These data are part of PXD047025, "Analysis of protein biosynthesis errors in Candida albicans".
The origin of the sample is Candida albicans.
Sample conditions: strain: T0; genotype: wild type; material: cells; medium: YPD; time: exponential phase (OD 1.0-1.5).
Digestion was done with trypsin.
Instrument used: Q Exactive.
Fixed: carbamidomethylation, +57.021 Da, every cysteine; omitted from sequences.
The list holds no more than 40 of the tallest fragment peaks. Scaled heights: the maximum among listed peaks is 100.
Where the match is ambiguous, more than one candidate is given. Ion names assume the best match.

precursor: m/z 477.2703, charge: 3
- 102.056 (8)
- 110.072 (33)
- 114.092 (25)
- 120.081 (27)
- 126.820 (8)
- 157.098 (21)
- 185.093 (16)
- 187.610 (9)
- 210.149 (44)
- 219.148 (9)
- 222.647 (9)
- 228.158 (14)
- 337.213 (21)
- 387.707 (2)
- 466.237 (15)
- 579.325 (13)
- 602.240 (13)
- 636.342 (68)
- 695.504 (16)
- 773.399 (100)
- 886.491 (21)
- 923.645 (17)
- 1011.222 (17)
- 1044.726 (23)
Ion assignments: 466.237 y(4), 579.325 y(5), 636.342 y(6), 773.399 y(7), 886.491 y(8), 185.093 b(2), 157.098 a(2), 110.072 immonium H, 120.081 immonium F
Proposed peptide: SPLVFLHGLFGSR (99%)
Mods: none
Elemental formula: C68H104N18O16
Calculated monoisotopic mass: 1428.7878 Da
Error: +0.9 ppm
Matched intensity: 57%
Cleavages seen: 6 of 12
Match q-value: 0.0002
From protein: AB hydrolase-1 domain-containing protein (CAALFM_C110690WA, Q59WE9)
Location: 64-76
Measured neutral mass: 1428.789 Da
Order taken from the database: S1-P2, L3-F5, F10-R13